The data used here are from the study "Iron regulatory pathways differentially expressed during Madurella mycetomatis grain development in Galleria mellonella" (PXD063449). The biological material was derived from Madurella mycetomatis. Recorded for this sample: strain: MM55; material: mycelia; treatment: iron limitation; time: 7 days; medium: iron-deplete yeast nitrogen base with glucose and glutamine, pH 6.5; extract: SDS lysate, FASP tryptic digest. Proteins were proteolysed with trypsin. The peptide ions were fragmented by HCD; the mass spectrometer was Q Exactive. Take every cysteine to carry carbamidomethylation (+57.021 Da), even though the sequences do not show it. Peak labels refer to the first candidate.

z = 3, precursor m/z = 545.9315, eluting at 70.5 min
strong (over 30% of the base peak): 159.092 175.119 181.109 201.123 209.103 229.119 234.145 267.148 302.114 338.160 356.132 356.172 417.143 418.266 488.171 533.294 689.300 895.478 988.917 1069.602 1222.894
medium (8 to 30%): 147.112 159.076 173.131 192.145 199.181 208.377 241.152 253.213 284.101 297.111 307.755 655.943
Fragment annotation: 147.112 [y1], 159.092 [W immonium], 181.109 [a2], 201.123 [y4-NH3^2], 209.103 [b2], 229.119 [int(DI)], 234.145 [y2], 267.148 [y5^2], 302.114 [int(DW)], 338.160 [b3-H2O], 356.172 [b3], 417.143 [int(DWD)], 418.266 [y4], 533.294 [y5], 689.300 [b6]
Assignment: HAFFADIDWDALSK (prob. 99%)
PTMs: none
Chemical formula: C77H106N18O22
Theoretical neutral mass: 1634.7729 Da
Precursor error: -0.1 ppm
Share of listed intensity explained: 60%
Cleavages seen: 7 of 13
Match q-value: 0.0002
Species: Madurella mycetomatis